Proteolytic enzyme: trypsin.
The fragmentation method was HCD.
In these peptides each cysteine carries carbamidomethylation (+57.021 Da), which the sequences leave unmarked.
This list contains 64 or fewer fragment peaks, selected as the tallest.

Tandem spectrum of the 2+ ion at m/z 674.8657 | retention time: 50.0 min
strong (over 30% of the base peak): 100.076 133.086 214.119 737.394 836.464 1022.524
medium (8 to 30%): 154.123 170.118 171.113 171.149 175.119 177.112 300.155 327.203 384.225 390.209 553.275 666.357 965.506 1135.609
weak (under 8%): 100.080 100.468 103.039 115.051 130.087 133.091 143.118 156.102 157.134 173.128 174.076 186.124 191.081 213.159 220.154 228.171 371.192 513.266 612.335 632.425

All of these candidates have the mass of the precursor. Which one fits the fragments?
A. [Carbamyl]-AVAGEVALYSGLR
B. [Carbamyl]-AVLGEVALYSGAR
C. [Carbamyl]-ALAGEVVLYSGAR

Option B.

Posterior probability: 0.90
Annotation:
115.05,b1
143.12,int. LG-CO
171.11,int. LG
175.12,y1
186.12,a2
213.16,int. VL
214.12,b2
300.16,int. LGE
327.20,b3
384.23,b4
390.21,y4
513.27,b5
553.28,y5
612.34,b6
666.36,y6
737.39,y7
836.46,y8
965.51,y9
1022.52,y10
1135.61,y11